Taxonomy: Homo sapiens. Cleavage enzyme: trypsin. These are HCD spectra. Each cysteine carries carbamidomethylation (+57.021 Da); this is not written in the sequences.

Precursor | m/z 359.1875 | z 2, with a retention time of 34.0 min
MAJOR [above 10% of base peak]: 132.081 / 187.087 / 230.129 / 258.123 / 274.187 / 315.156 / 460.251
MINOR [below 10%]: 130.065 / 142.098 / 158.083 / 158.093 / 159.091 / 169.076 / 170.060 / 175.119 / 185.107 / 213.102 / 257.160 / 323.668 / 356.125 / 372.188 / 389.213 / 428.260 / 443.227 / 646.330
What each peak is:
y2 274.187
y4 460.251
a2 230.129
b2 258.123
y5-NH3++ 315.156
y1 175.119
y5 646.330
y3 389.213
imm W 159.091
y2-NH3 257.160
y1-NH3 158.093
y4-NH3 443.227
y5++ 323.668
y3-NH3 372.188
Rank 1: AWADVR [0.99]
Modified residues: none
Theoretical neutral mass: 716.3606 Da
Cleavages seen: 5 of 5
Source protein: Small ribosomal subunit protein mS34 (MRPS34, P82930)
Order taken from the database: none